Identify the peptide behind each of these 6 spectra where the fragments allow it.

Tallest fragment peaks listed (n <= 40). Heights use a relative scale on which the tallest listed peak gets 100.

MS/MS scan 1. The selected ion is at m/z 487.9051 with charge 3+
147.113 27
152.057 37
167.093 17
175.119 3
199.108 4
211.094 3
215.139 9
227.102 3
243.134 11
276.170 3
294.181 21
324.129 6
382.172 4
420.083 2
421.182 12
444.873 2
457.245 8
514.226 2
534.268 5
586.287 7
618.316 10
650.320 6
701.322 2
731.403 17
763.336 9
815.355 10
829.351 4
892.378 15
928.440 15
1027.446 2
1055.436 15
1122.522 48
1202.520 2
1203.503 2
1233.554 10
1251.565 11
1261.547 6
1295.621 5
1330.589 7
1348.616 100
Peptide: IPEH[Carbamidomethyl]INDEYFK
Conf.: 70%
Other possibilities: -
Neutral mass: 1460.693 Da
Peak annotations: 147.113 y1; 199.108 int(PE-CO); 227.102 int(PE); 276.170 y2-H2O; 294.181 y2; 324.129 int(EH[Carbamidomethyl]); 421.182 int(PEH[Carbamidomethyl]); 457.245 y3; 534.268 b4; 586.287 y4; 763.336 int(PEH[Carbamidomethyl]IND); 815.355 y6; 928.440 y7; 1122.522 y8; 1233.554 y9-H2O; 1251.565 y9; 1348.616 y10

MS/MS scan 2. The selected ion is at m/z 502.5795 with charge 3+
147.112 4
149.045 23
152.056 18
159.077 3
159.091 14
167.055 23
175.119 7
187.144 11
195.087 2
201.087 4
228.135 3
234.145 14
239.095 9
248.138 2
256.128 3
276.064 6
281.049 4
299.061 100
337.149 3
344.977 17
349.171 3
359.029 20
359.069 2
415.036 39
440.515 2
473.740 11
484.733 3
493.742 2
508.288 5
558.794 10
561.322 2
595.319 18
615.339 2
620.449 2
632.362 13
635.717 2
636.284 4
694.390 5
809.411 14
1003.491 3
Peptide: DC[Carbamidomethyl]ILGHDVGYTVR at M+1
Conf.: 99%
Other possibilities: -
Formula: C64H101N19O21S | Monoisotopic mass: 1503.7140 Da | Share of listed intensity explained: 18% | Protein: Probable ATP-dependent RNA helicase DHX35 homolog (ddx-35, Q9BKQ8) | Residues: 148-160 | Neutral mass: 1504.717 Da (M+1 peak)
Peak annotations: 175.119 y1; 276.064 b2; 473.740 y8^2+; 493.742 y9-NH3^2+; 558.794 y10^2+; 595.319 y5; 615.339 y11^2+; 694.390 y6; 809.411 y7; 1003.491 y9

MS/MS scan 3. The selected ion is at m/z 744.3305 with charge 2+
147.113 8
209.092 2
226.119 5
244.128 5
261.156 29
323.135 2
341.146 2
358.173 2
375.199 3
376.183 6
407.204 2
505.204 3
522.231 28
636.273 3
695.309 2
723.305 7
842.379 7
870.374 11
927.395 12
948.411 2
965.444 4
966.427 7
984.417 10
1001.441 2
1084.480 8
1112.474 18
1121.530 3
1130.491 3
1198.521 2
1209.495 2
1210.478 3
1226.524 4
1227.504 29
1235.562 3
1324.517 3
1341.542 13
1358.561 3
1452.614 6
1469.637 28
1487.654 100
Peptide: RSYDGGSFGGQN[Deamidated]NK
Conf.: 99%
Other possibilities: -
Formula: C61H90N20O24 | Monoisotopic mass: 1486.6437 Da | Share of listed intensity explained: 81% | Protein: Probable H/ACA ribonucleoprotein complex subunit 1-like protein (garr-1, Q9TYK1) | Residues: 226-239 | Neutral mass: 1486.646 Da
Peak annotations: 147.113 y1; 244.128 y2-NH3; 261.156 y2; 358.173 y3-H2O; 376.183 y3; 407.204 b3; 505.204 b4-NH3; 522.231 b4; 636.273 b6; 695.309 a7; 723.305 b7; 842.379 a8; 870.374 b8; 927.395 b9; 948.411 y10-H2O; 966.427 y10; 984.417 b10; 1084.480 a11; 1112.474 b11; 1209.495 b12-H2O; 1210.478 b12-NH3; 1227.504 b12; 1324.517 b13-NH3; 1341.542 b13; 1487.654 precursor

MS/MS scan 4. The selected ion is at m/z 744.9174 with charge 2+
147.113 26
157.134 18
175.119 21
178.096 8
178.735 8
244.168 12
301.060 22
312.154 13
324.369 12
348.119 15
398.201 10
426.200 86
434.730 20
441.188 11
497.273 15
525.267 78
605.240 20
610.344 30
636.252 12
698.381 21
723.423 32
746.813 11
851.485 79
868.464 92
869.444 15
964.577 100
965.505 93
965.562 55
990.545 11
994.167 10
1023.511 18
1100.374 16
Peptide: [Delta:H(2)C(2)]-LGDNVIQINAHLR
Conf.: 90%
Other possibilities: -
Monoisotopic mass: 1487.8209 Da | Share of listed intensity explained: 47% | Protein: Histone 24 (his-24, P10771) | Residues: 73-85 | Neutral mass: 1487.820 Da
Peak annotations: 175.119 y1; 312.154 b3; 398.201 a4; 426.200 b4; 497.273 a5; 525.267 b5; 610.344 y5; 723.423 y6; 851.485 y7; 964.577 y8

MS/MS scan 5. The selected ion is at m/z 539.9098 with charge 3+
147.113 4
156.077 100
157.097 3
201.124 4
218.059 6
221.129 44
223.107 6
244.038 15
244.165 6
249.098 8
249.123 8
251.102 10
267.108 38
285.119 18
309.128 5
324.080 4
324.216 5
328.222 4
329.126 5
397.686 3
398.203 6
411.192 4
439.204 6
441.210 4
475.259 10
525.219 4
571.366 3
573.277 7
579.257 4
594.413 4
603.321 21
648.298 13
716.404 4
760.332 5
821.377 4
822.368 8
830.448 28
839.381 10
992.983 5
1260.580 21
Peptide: VGC[Carbamidomethyl]LHGNTMSYIQ[Deamidated]H
Conf.: 90%
Other possibilities: -
Formula: C68H104N20O22S2 | Monoisotopic mass: 1616.7075 Da | Share of listed intensity explained: 43% | Protein: Candidate secreted effector protein (y62h9a.3, Q9XWT5) | Residues: 201-214 | Neutral mass: 1616.708 Da
Peak annotations: 156.077 y1; 157.097 b2; 267.108 y2-H2O; 285.119 y2; 309.128 int(HGN); 398.203 y3; 411.192 b8-H2O^2+; 648.298 y5; 821.377 b8-H2O; 839.381 b8

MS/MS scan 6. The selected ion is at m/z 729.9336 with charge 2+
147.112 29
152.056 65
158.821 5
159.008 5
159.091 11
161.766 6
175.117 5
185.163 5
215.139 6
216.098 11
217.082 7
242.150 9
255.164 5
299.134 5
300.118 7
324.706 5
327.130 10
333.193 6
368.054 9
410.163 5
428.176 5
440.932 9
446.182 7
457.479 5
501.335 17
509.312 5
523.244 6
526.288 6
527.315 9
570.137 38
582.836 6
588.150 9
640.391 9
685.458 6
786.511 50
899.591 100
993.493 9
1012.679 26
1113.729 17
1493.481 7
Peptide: GASETILTAIQLIK at M+1
Conf.: 99%
Other possibilities: -
Formula: C65H116N16O21 | Monoisotopic mass: 1456.8501 Da | Share of listed intensity explained: 53% | Protein: RRM domain-containing protein (cfim-2, C1P629) | Residues: 407-420 | Neutral mass: 1457.853 Da (M+1 peak)
Peak annotations: 147.112 y1; 215.139 int(TI); 216.098 b3; 217.082 int(SE); 242.150 int(IQ); 327.130 b4-H2O; 428.176 b5-H2O; 446.182 b5; 501.335 y4; 685.458 y6; 786.511 y7; 899.591 y8; 1012.679 y9; 1113.729 y10

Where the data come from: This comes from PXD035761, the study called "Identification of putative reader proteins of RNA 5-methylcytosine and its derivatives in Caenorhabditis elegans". This one is from Caenorhabditis elegans. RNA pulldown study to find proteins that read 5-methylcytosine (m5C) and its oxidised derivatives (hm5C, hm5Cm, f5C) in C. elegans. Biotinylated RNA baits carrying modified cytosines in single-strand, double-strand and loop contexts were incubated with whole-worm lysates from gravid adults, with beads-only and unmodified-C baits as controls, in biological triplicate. The enzyme used for digestion was trypsin. Instrument: Q Exactive. Peaks come from MaxQuant's processed lists, in which most multiply charged fragments are given as 1+.